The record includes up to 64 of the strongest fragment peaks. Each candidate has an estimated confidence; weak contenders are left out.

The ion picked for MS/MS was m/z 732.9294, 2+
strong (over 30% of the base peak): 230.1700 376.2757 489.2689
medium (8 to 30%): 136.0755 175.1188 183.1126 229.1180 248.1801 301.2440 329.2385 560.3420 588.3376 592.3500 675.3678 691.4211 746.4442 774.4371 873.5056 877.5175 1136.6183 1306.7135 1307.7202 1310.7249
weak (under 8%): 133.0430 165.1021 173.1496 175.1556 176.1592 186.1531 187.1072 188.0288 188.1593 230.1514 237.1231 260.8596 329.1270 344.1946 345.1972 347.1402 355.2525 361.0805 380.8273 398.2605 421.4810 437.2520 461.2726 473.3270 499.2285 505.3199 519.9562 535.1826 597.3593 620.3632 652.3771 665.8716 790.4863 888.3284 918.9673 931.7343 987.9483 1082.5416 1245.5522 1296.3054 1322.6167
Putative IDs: {"[TMT6plex]-VC[Carbamidomethyl]VSVVSEK[TMT6plex]": 0.99}
PTMs: a TMT 6/10/11-plex tag on the N-terminus, carbamidomethylation on C2 and a TMT 6/10/11-plex tag on K9 | Elemental formula: C58[13C]8H115N13[15N]2O19S | Calculated monoisotopic mass: 1463.8423 Da | Backbone bonds with an ion: 8 of 8 | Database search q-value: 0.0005 | Source protein: Mediator of RNA polymerase II transcription subunit 16 (MED16, Q9Y2X0) | Residues: 244-252 | Protein's organism: Homo sapiens | Precursor neutral mass: 1463.844 Da | Stretches of unproven order: none
Fragment matches: immonium C(cam) at 133.0430, int. VS at 187.1072, intact tag at 230.1700, a1 at 301.2440, int. C[Carbamidomethyl]VS-H2O at 329.1270, b1 at 329.2385, int. C[Carbamidomethyl]VS at 347.1402, y1 at 376.2757, a2 at 461.2726, b2 at 489.2689, y2 at 505.3199, a3 at 560.3420, b3 at 588.3376, y3 at 592.3500, b4 at 675.3678, y4 at 691.4211, a5 at 746.4442, b5 at 774.4371, y5 at 790.4863, b6 at 873.5056, y6 at 877.5175, y8 at 1136.6183

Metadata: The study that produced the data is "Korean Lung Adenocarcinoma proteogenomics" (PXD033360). Source organism: Homo sapiens. Sample conditions: material: lung tissue; clinical group: never-smoker lung adenocarcinoma without EGFR or ALK alteration; extract: tryptic peptides, high-pH reversed-phase fraction, global proteome; fraction: 7. Protein cleavage by trypsin. Instrument: Q Exactive, HCD.